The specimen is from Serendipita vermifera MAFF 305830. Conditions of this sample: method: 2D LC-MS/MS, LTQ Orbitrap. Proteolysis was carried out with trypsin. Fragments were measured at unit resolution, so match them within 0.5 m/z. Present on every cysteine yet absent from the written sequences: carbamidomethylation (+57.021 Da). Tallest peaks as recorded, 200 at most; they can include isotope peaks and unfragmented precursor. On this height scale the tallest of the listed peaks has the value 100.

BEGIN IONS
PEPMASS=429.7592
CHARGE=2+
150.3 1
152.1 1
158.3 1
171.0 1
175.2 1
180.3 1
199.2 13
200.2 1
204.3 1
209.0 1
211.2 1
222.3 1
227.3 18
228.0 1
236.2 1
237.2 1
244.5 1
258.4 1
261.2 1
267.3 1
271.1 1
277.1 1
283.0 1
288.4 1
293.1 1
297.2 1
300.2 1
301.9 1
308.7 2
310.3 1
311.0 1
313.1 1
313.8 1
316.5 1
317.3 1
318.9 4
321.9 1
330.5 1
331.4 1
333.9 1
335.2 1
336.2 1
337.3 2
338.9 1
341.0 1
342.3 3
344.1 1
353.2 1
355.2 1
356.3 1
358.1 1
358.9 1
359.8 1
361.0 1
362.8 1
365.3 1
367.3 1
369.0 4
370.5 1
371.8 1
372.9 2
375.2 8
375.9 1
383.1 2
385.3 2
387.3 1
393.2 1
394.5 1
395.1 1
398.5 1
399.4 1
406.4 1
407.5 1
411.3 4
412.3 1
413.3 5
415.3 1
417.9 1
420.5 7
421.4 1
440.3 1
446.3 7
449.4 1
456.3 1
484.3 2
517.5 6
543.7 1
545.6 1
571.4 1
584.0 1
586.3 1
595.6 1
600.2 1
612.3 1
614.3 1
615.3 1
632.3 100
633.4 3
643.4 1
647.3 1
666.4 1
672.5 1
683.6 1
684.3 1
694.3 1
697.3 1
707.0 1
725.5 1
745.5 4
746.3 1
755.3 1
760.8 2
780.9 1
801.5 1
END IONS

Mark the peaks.
a2 = 199.2, b2 = 227.3, b3 = 342.3, y3 = 375.2, b4 = 413.3, y4 = 446.3, b5 = 484.3, y5 = 517.5, y6 = 632.3, y6 iso1 = 633.4, y7 = 745.5

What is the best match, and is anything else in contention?
1) ILDAASIR (99%)